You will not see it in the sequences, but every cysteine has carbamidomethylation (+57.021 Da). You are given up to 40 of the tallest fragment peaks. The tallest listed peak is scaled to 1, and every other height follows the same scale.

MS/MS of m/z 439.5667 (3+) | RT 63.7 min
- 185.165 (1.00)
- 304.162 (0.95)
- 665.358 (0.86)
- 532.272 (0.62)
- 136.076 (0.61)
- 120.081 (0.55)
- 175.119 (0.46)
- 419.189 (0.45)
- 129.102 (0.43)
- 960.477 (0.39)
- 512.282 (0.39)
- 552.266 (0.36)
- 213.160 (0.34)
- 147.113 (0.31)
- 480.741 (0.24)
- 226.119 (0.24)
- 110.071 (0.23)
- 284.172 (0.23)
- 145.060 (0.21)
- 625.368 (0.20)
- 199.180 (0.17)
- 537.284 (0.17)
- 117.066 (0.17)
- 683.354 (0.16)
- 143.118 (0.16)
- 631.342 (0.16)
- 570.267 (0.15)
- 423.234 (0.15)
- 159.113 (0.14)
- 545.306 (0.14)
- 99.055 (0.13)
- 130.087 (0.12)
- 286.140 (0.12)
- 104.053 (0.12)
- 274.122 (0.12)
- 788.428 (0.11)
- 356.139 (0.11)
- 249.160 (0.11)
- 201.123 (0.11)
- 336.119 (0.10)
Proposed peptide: GSVIGDYIVEHK
Reliability: 0.99
PTMs: none
Error: +0.8 ppm
Cleavages seen: 8 of 11
Precursor neutral mass: 1315.678 Da
Annotated peaks:
- 185.165 (1.00) = ?
- 304.162 (0.95) = ?
- 665.358 (0.86) = ?
- 532.272 (0.62) = ?
- 136.076 (0.61) = imm Y
- 120.081 (0.55) = ?
- 175.119 (0.46) = ?
- 419.189 (0.45) = ?
- 129.102 (0.43) = y1-18
- 960.477 (0.39) = y8
- 512.282 (0.39) = y4
- 552.266 (0.36) = ?
- 213.160 (0.34) = ?
- 147.113 (0.31) = y1
- 480.741 (0.24) = y8(2+)
- 226.119 (0.24) = b3-18
- 110.071 (0.23) = imm H
- 284.172 (0.23) = y2
- 145.060 (0.21) = b2
- 625.368 (0.20) = y5
- 199.180 (0.17) = ?
- 537.284 (0.17) = y9(2+)
- 117.066 (0.17) = a2
- 683.354 (0.16) = ?
- 143.118 (0.16) = ?
- 631.342 (0.16) = ?
- 570.267 (0.15) = ?
- 423.234 (0.15) = ?
- 159.113 (0.14) = ?
- 545.306 (0.14) = ?
- 99.055 (0.13) = ?
- 130.087 (0.12) = y1-17
- 286.140 (0.12) = internal-IGD
- 104.053 (0.12) = ?
- 274.122 (0.12) = ?
- 788.428 (0.11) = y6
- 356.139 (0.11) = ?
- 249.160 (0.11) = ?
- 201.123 (0.11) = ?
- 336.119 (0.10) = internal-GDY

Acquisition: Proteins were cut into peptides with trypsin.